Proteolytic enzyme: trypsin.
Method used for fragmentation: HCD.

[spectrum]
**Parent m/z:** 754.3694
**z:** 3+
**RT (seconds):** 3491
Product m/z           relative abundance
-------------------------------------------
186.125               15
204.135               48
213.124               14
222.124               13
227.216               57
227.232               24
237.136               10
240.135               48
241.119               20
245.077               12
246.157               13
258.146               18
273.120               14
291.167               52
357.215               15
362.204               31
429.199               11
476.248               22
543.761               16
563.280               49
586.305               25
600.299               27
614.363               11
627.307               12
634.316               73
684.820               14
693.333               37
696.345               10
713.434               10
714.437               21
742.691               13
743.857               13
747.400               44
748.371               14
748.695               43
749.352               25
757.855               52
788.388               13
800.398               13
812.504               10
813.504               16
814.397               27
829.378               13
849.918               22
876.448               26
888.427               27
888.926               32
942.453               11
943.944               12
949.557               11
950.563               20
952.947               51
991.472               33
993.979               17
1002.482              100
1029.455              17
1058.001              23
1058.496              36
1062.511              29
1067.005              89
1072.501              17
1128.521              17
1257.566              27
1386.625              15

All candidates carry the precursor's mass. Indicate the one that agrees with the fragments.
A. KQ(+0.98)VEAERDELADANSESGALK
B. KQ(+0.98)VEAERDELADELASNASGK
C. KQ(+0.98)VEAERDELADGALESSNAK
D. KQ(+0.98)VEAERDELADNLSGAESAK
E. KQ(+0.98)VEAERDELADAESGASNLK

KQ(+0.98)VEAERDELADELASNASGK, option B.

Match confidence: very strong, 99%
Peak identities: y(2)-H2O at 186.125, y(2) at 204.135, b(2)-H2O at 240.135, b(2)-NH3 at 241.119, internal DE at 245.077, b(2) at 258.146, internal ASN at 273.120, y(3) at 291.167, b(3) at 357.215, y(4) at 362.204, internal Q(+0.98)VEA at 429.199, y(5) at 476.248, b(9)++ at 543.761, y(6) at 563.280, b(10)++ at 600.299, b(11)-NH3++ at 627.307, y(7) at 634.316, b(12)-NH3++ at 684.820, b(12)++ at 693.333, y(8) at 747.400, precursor-H2O+++ at 748.371, precursor-NH3+++ at 748.695, b(13)++ at 757.855, y(15)++ at 788.388, b(14)++ at 814.397, b(15)++ at 849.918, y(9) at 876.448, y(17)++ at 888.427, y(17)++ iso1 at 888.926, y(18)-H2O++ at 943.944, y(18)++ at 952.947, y(10) at 991.472, y(19)-NH3++ at 993.979, y(19)++ at 1002.482, b(20)++ at 1058.001, y(20)-NH3++ at 1058.496, y(11) at 1062.511, y(20)++ at 1067.005